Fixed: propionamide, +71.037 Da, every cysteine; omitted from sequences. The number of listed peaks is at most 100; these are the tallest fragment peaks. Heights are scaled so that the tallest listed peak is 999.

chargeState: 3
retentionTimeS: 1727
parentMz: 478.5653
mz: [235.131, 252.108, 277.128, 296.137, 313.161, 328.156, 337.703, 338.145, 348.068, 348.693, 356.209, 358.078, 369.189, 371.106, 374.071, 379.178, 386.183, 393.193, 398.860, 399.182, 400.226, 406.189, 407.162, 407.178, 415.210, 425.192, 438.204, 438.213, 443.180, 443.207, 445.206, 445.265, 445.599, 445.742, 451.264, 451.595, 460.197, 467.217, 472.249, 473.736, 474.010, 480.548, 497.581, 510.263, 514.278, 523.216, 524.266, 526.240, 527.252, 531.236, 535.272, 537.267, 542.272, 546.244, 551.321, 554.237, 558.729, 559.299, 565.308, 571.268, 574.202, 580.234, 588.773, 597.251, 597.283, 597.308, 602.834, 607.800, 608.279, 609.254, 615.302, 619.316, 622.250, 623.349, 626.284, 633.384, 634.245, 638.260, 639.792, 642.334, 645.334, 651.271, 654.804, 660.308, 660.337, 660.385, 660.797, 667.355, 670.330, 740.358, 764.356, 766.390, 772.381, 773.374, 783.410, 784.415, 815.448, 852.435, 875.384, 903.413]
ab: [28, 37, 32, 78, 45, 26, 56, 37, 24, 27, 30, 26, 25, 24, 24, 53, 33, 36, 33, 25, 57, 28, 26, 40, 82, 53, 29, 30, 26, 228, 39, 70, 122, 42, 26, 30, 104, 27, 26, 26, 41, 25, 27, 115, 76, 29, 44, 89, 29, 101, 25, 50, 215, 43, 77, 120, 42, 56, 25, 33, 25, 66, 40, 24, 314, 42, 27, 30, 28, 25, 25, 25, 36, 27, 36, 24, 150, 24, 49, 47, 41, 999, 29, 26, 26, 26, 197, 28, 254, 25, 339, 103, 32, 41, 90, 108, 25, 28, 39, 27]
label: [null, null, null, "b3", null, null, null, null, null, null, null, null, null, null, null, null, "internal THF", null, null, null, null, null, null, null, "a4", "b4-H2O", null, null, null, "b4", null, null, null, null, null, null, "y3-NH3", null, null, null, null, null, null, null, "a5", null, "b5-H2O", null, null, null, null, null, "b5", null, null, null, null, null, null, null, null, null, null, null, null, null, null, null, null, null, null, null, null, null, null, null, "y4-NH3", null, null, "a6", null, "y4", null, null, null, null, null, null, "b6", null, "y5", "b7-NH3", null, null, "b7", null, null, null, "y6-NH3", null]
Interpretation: GTHFVQLCCQR, probability 99%
Mods: only the fixed ones; Formula: C60H96N20O17S2; Calculated mass: 1432.6704 Da; Bond coverage: 5 of 10; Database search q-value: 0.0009; Protein's organism: Homo sapiens; Measured neutral mass: 1432.674 Da; Order not fixed by the main ion series: G1-H3, C8-R11

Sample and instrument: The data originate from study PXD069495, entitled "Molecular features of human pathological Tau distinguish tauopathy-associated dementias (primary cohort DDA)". The sample was obtained from Homo sapiens. Recorded for this sample: material: cerebral cortex; clinical group: chronic traumatic encephalopathy; extract: sarkosyl-insoluble fraction. Digestion was done with trypsin. The spectra were recorded on timsTOF Pro.